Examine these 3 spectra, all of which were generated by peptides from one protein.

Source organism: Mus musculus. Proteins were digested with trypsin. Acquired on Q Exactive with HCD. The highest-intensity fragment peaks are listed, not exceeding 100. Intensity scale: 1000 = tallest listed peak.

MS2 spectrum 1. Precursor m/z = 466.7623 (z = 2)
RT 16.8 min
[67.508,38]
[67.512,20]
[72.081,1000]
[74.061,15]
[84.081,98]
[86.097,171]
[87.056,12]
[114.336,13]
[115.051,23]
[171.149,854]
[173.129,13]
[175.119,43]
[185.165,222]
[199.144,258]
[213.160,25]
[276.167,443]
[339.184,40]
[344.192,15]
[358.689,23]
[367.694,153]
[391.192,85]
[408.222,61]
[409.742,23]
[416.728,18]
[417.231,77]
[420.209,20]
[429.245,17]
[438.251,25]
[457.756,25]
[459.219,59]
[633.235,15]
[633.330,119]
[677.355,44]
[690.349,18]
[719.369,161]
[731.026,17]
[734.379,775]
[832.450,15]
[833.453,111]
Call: VVTK[GG]DTR, 99%
Fragment annotation: 72.081 is imm(V) | 74.061 is imm(T) | 171.149 is a2 | 175.119 is y1 | 199.144 is b2 | 276.167 is y2 | 344.192 is int TK[GG] | 358.689 is y5-H2O++ | 367.694 is y5++ | 391.192 is y3 | 408.222 is y6-H2O++ | 417.231 is y6++ | 457.756 is prec-H2O++ | 459.219 is int TK[GG]D | 633.330 is y4 | 734.379 is y5 | 833.453 is y6

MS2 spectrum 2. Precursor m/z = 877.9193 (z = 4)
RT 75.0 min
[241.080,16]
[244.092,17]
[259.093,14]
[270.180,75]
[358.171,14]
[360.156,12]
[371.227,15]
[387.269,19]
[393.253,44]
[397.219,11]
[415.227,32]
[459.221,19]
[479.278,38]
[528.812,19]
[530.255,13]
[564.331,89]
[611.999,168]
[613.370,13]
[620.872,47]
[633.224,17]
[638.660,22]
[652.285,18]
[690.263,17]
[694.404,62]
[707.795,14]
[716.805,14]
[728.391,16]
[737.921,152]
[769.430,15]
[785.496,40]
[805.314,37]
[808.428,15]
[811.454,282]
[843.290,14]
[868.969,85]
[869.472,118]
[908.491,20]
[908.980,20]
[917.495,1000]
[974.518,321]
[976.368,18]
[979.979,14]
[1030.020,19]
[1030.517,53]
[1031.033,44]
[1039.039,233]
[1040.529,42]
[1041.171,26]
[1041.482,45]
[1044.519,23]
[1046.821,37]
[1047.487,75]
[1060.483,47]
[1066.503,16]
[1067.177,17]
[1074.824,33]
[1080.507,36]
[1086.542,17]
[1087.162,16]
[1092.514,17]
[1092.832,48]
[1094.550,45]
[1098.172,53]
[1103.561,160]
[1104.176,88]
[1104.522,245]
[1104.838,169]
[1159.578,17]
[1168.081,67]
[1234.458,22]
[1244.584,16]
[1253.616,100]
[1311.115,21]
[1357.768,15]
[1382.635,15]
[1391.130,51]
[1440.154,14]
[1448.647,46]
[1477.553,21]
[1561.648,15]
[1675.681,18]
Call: VVATK[GG]DC[Carbamidomethyl]DGNEEENPDFSFLAVGDRLEVLR, 99%
Fragment annotation: 241.080 is int EE-H2O | 244.092 is int NE | 259.093 is int EE | 270.180 is b3 | 358.171 is int K[GG]D | 360.156 is int PDF | 371.227 is b4 | 387.269 is y3 | 393.253 is y6++ | 397.219 is int ATK[GG]-H2O | 415.227 is int ATK[GG] | 459.221 is int TK[GG]D | 479.278 is y8++ | 528.812 is y9++ | 530.255 is int ATK[GG]D | 564.331 is y10++ | 611.999 is y16+++ | 613.370 is b5 | 620.872 is y11++ | 652.285 is b11++ | 694.404 is y12++ | 707.795 is b12-H2O++ | 716.805 is b12++ | 728.391 is b6 | 737.921 is y13++ | 785.496 is y6 | 811.454 is y14++ | 868.969 is y15++ | 869.472 is y15++ isotope | 908.491 is y16-H2O++ | 908.980 is y16-NH3++ | 917.495 is y16++ | 974.518 is y17++ | 1030.020 is y18-H2O++ | 1030.517 is y18-NH3++ | 1039.039 is y18++ | 1041.482 is b27+++ | 1046.821 is y26+++ | 1060.483 is b9 | 1080.507 is y27+++ | 1094.550 is y19-H2O++ | 1103.561 is y19++ | 1104.176 is y28+++ | 1159.578 is y20-NH3++ | 1168.081 is y20++ | 1253.616 is y22++ | 1311.115 is y23++ | 1382.635 is y24-NH3++ | 1391.130 is y24++ | 1440.154 is y25-NH3++ | 1448.647 is y25++ | 1561.648 is b13 | 1675.681 is b14

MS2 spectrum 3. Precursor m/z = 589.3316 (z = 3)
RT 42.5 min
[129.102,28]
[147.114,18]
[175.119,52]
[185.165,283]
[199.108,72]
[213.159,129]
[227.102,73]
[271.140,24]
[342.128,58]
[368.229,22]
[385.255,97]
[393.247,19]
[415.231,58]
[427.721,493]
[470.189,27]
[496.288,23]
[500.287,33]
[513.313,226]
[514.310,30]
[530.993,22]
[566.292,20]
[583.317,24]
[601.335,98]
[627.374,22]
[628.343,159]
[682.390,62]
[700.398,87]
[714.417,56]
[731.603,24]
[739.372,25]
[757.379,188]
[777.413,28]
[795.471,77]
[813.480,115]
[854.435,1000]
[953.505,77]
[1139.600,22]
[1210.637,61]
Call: IVTK[GG]ASVVPEDQPLR, 99%
Fragment annotation: 175.119 is y1 | 185.165 is a2 | 199.108 is int PE-CO | 213.159 is b2 | 227.102 is int PE | 342.128 is int PED | 368.229 is y3-NH3 | 385.255 is y3 | 415.231 is int TK[GG]A | 427.721 is y7++ | 470.189 is int PEDQ | 496.288 is y4-NH3 | 513.313 is y4 | 583.317 is prec-H2O+++ | 627.374 is b5 | 628.343 is y5 | 714.417 is b6 | 739.372 is y6-H2O | 757.379 is y6 | 777.413 is y13++ | 795.471 is b7-H2O | 813.480 is b7 | 854.435 is y7 | 953.505 is y8 | 1139.600 is y10 | 1210.637 is y11

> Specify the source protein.
Protein THEMIS2 (Themis2, Q91YX0).

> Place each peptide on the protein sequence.
IVTKASVVPEDQPLR (117-131), VVATKDCDGNEEENPDFSFLAVGDRLEVLR (348-377), VVTKDTR (458-464).

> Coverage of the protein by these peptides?
Out of 663 residues, 52; that is 8%.